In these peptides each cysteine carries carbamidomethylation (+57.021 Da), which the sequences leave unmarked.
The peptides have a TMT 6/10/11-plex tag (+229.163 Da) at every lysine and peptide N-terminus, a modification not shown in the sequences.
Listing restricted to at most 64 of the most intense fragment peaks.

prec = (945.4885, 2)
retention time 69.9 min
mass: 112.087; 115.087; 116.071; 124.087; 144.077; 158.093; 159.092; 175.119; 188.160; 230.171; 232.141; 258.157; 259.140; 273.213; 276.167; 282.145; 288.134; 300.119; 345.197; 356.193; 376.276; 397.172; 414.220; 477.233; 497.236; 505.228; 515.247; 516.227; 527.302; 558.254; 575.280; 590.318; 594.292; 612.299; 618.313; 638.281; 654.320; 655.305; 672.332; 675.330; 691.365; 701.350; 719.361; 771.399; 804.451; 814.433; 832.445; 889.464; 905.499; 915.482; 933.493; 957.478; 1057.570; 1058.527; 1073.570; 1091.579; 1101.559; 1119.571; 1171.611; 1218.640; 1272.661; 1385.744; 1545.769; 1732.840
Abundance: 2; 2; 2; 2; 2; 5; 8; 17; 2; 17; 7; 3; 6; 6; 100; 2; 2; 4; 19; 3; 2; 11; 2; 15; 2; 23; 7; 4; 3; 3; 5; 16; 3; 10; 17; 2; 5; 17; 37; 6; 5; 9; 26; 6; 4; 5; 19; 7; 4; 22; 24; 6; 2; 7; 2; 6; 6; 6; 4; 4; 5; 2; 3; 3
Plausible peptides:
1) DCLTLTWVPPSDTR, 99%
Modifications: only the fixed ones
Chemical formula: C80[13C]4H133N20[15N]O26S
Share of listed intensity explained: 86%
Protein match: Myomesin-3 (Myom3, A2ABU4)
Location: 388-401
Protein's organism: Mus musculus
Observed mass: 1888.962 Da
Labelled peaks: 112.087: immonium R-NH3, 158.093: y1-NH3, 159.092: immonium W, 175.119: y1, 230.171: tag ion, 258.157: y2-H2O, 259.140: y2-NH3, 276.167: y2, 282.145: internal PPS, 288.134: internal TW, 300.119: internal PSD, 345.197: b1, 397.172: internal PPSD, 477.233: a2, 505.228: b2, 558.254: y5-NH3, 575.280: y5, 590.318: a3, 618.313: b3, 654.320: y6-H2O, 655.305: y6-NH3, 672.332: y6, 691.365: a4, 701.350: b4-H2O, 719.361: b4, 771.399: y7, 804.451: a5, 814.433: b5-H2O, 832.445: b5, 905.499: a6, 915.482: b6-H2O, 933.493: b6, 957.478: y8, 1058.527: y9, 1091.579: a7, 1101.559: b7-H2O, 1119.571: b7, 1171.611: y10, 1218.640: b8, 1272.661: y11, 1385.744: y12, 1545.769: y13

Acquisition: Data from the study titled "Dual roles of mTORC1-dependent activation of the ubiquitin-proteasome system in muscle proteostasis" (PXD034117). Species: Mus musculus. The sample: material: skeletal muscle. Enzymatic digestion was performed using trypsin. The mass spectrometer was Q Exactive HF.